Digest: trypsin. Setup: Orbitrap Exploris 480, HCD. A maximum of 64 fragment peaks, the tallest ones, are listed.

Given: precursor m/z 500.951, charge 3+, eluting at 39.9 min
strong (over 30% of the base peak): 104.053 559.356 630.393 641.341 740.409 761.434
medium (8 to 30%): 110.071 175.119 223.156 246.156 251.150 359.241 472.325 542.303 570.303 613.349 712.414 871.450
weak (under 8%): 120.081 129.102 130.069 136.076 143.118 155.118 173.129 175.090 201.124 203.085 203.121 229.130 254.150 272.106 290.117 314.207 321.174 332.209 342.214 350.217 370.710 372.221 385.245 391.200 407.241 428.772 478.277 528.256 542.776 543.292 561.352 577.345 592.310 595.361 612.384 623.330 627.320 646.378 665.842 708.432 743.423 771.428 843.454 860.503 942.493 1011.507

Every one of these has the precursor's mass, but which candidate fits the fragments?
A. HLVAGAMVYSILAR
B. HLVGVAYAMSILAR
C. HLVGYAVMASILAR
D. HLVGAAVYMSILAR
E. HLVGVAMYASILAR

C
Match counts for b and y ions: 9 for A, 13 for B, 18 for C, 10 for D and 12 for E.

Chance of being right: 99%
Identified fragments: 104.053 -> M immonium | 110.071 -> H immonium | 136.076 -> Y immonium | 173.129 -> internal SI-CO | 175.090 -> internal MA-CO | 175.119 -> y1 | 201.124 -> internal SI | 203.085 -> internal MA | 223.156 -> a2 | 229.130 -> y2-NH3 | 246.156 -> y2 | 251.150 -> b2 | 272.106 -> internal MAS-H2O | 290.117 -> internal MAS | 314.207 -> internal SIL | 321.174 -> b6++ | 332.209 -> b3-H2O | 342.214 -> y3-NH3 | 350.217 -> b3 | 359.241 -> y3 | 370.710 -> b7++ | 385.245 -> internal ASIL | 391.200 -> internal VGYA | 407.241 -> b4 | 472.325 -> y4 | 559.356 -> y5 | 570.303 -> b5 | 612.384 -> y6-H2O | 613.349 -> a6 | 623.330 -> b6-H2O | 630.393 -> y6 | 641.341 -> b6 | 712.414 -> a7 | 740.409 -> b7 | 743.423 -> y7-H2O | 761.434 -> y7 | 843.454 -> a8 | 860.503 -> y8 | 871.450 -> b8 | 942.493 -> b9 | 1011.507 -> b10-H2O